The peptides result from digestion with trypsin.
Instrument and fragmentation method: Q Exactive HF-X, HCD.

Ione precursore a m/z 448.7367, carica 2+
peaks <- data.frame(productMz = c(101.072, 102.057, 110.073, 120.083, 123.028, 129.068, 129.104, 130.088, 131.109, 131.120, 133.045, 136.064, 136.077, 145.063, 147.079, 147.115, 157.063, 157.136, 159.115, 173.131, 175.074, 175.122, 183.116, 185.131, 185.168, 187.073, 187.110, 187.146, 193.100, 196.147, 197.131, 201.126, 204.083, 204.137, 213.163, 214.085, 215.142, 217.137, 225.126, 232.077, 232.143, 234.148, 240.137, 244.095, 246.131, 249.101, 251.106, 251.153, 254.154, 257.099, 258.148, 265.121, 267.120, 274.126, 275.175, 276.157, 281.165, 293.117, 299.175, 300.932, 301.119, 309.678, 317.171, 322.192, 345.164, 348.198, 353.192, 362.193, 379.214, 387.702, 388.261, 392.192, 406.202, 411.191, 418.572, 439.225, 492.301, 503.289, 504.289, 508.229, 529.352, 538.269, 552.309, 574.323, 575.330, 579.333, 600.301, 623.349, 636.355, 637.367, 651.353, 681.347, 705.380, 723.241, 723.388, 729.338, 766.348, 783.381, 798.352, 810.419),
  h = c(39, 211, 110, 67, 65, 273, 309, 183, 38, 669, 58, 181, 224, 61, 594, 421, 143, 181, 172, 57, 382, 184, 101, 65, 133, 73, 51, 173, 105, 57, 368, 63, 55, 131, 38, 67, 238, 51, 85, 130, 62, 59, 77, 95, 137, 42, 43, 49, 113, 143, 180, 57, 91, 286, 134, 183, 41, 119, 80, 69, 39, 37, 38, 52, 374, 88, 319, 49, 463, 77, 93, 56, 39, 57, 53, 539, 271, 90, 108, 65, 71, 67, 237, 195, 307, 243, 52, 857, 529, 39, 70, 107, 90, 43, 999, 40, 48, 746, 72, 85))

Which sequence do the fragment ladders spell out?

For the precursor at m/z 448.7367 in charge state 2+, the neutral mass is 895.459 Da.

Take water plus a proton (19.018) as the start and read the y series from the C-terminus:
y1 147.115: +128.097 = K
y2 276.157: +129.042 = E
y3 439.225: +163.068 = Y
y4 552.309: +113.084 = L/I
y5 623.349: +71.040 = A
y6 783.381: +160.032 = C(+57.02)
Step from the final y ion to the whole peptide (MH+): 113.09 = L/I

The b ladder begins at 1.007 (a proton) and is read from the N-terminus:
b2 274.126: +273.119 = maybe C(+57.02) + L/I, or S + W; order not shown
b3 345.164: +71.038 = A

With a calculated mass of 895.447 Da, LC[+57.0215]AIYEK is the matched peptide. The steps do not tell L from I, so the letters chosen there are not shown by the ladders.

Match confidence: 99%
Interpreted peaks: 623.349: y5, 783.381: y6, 439.225: y3, 147.115: y1, 345.164: b3, 129.104: y1-H2O, 274.126: b2, 552.309: y4, 136.077: imm(Y), 102.057: imm(E), 276.157: y2, 130.088: y1-NH3, 258.148: y2-H2O, 246.131: a2, 348.198: int. AIY, 508.229: int. C[+57.0215]AIY, 133.045: imm(C(cam)), 392.192: y6(2+), 766.348: y6-NH3, 406.202: int. IYE, 317.171: a3